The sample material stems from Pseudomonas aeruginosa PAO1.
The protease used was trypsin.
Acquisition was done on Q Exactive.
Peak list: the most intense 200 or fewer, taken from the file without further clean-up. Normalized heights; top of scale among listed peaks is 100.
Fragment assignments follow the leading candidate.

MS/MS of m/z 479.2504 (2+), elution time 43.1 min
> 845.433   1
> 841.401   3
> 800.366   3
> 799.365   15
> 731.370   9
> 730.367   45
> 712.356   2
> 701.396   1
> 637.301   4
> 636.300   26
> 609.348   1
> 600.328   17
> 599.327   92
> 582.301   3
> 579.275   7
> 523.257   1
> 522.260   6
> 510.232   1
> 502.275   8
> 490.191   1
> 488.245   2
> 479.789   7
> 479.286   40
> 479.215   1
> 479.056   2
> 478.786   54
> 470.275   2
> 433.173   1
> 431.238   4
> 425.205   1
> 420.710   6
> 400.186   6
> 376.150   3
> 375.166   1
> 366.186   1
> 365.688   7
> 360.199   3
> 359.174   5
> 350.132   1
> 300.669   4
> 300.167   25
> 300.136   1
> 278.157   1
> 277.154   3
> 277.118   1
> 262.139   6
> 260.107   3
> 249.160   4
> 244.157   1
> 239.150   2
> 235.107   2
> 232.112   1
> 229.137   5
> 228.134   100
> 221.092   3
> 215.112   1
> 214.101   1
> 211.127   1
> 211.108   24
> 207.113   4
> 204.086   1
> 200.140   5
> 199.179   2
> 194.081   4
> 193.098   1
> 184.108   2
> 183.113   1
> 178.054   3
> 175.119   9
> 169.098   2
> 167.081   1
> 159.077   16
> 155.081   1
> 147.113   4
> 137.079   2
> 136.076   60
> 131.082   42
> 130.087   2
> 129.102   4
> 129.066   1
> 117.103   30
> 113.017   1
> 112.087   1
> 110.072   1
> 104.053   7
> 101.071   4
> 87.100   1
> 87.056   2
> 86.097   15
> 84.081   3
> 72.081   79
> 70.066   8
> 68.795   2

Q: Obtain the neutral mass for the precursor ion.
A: Take the m/z, subtract 1.00728, multiply what remains by 2, and you get 956.486 Da.

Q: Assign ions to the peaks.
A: 70.07 (immonium P); 72.08 (immonium V); 101.07 (immonium Q); 104.05 (immonium M); 112.09 (immonium R-17); 129.07 (internal AG); 169.10 (internal PA); 175.12 (y1); 200.14 (a2); 211.11 (b2-17); 228.13 (b2); 229.14 (b2 M+1); 232.11 (internal QM-28); 260.11 (internal QM); 300.14 (internal MPA); 300.17 (y6^2); 300.67 (y6^2 M+1); 359.17 (b3); 360.20 (y3); 365.69 (y7^2); 366.19 (y7^2 M+1); 431.24 (y4); 502.28 (y5); 582.30 (y6-17); 599.33 (y6); 600.33 (y6 M+1); 730.37 (y7); 731.37 (y7 M+1); 841.40 (y8-17)

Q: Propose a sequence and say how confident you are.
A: VQMPAAGQR (99%)

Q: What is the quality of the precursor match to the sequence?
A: The theoretical value, m/z 479.2504, yields a relative error of +0.1 ppm.

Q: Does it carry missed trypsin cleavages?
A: Missed cleavages: none.

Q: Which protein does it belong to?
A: PvdL (pvdL, Q9I157), residues 3550 to 3558.

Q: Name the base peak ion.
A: Assignment for m/z 228.134: b2, i.e. the first 2 residues (VQ), charge 1+.